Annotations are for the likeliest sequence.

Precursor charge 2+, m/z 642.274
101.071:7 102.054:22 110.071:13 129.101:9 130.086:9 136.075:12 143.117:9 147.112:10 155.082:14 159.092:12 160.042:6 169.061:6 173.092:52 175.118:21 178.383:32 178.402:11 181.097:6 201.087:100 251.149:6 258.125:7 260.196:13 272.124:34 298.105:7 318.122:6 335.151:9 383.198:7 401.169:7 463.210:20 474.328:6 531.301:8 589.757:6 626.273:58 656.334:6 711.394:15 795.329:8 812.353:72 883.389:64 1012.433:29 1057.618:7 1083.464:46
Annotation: y1 (175.118), y2 (335.151), y3 (463.210), y4 (626.273), y5 (812.353), y6 (883.389), y7 (1012.433), y8 (1083.464), b2 (201.087), b3 (272.124), b4 (401.169), y2-NH3 (318.122), y5-NH3 (795.329), a2 (173.092), internal AW (258.125), imm(Q) (101.071), imm(E) (102.054), imm(Y) (136.075), imm(W) (159.092)
Candidate sequences:
1. AEAEAWYQC[+57.0215]R, probability 90%
Chemical formula: C55H78N16O18S | Bonds covered: 8 of 9 | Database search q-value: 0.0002 | From protein: Keratin, type II cuticular Hb2 (KRT82, Q9NSB4) | Species: Homo sapiens | Neutral mass: 1282.533 Da | Stretches of unproven order: A1-E2

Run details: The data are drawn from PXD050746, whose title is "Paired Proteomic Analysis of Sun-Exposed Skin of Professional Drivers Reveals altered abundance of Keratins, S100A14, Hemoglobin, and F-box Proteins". Species: Homo sapiens. Paired proteomic study of facial skin from professional drivers, whose one side of the face receives more sun through the vehicle window than the other. Each participant gave one sample from each side of the face; this dataset is the validation cohort of seven bus drivers, compared to an earlier cohort measured on another instrument. Proteins were proteolysed with trypsin. How were the spectra acquired? On Orbitrap Fusion Lumos, using HCD.